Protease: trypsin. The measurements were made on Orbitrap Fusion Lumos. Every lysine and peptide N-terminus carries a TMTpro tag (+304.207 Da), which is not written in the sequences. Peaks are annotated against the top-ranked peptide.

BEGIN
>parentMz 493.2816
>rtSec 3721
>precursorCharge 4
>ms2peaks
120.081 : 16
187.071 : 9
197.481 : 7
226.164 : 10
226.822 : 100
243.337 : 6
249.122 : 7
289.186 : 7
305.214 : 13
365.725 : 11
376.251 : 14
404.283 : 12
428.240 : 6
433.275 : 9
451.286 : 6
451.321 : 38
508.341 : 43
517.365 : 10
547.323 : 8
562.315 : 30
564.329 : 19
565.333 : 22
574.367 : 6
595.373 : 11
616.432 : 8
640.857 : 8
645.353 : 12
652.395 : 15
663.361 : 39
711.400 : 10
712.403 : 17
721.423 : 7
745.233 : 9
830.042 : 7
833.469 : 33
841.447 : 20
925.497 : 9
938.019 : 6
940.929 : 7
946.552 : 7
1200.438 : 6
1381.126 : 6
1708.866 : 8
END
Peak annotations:
| m/z | ion |
|---|---|
| 451.321 | y(1) +K |
| 226.164 | y(1) 2+ |
| 508.341 | y(2) +G |
| 595.373 | y(3) +S |
| 652.395 | y(4) +G |
| 925.497 | y(7) +GES |
| 376.251 | b(1) +A |
| 433.275 | b(2) +G |
| 562.315 | b(3) +E |
| 663.361 | b(4) +T |
| 833.469 | b(6) +LG |
| 946.552 | b(7) +I |
| 289.186 | y(3)-H2O 2+ |
| 721.423 | y(5)-H2O |
| 645.353 | b(4)-H2O |
| 187.071 | internal GE |
| 305.214 | tag ion |
Interpretation: AGETLGIVGESGSGK
Assignment confidence: likely, 65%
Alternative assignments: AGETLGLVGESGSGK - long shot, 35%
Precursor neutral mass: 1969.097 Da